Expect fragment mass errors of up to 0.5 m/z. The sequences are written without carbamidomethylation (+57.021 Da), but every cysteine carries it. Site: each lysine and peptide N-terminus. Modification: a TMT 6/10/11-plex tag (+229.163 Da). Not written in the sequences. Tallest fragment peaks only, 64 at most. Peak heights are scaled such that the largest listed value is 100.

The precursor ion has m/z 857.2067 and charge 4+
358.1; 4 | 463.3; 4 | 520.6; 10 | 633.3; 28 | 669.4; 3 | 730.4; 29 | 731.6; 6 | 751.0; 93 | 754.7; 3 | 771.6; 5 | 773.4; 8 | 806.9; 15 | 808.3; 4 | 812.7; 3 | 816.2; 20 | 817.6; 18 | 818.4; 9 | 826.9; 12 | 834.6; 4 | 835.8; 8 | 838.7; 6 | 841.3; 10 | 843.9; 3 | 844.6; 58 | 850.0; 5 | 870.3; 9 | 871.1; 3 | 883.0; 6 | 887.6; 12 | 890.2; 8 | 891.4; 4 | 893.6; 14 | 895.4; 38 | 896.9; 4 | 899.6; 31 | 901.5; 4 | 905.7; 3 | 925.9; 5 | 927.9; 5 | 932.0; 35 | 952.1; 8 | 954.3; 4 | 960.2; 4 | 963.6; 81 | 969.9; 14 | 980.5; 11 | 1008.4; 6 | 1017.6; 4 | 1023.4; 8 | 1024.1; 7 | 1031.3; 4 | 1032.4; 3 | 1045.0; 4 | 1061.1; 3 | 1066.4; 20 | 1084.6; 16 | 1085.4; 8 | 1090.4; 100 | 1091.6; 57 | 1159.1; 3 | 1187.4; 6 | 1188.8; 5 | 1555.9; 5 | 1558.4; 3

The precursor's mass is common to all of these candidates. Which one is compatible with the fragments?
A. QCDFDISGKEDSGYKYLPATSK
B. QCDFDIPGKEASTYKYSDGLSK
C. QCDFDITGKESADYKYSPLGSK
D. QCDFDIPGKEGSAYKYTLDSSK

QCDFDITGKESADYKYSPLGSK, option C. Ion types: b and y; matched: 13 for A, 15 for B, 31 for C and 16 for D.

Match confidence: 99%
Peak identities:
b1: 358.1
y2: 463.3
y3: 520.6
b3 or y4: 633.3
y8++: 669.4
y5: 730.4
y5 M+1: 731.6
y9++: 751.0
y15+++: 773.4
y16+++: 806.9
b15+++: 816.2
y6: 817.6
y6 M+1: 818.4
b10++: 826.9
y11++: 843.9
b11++: 870.3
y18+++: 883.0
y12++: 887.6
b5: 895.4
b12-H2O++: 896.9
b17+++: 899.6
y19+++ or b18+++: 932.0
y13++: 952.1
b13++: 963.6
b19+++: 969.9
y7: 980.5
b6: 1008.4
b14++: 1045.0
y15++: 1159.1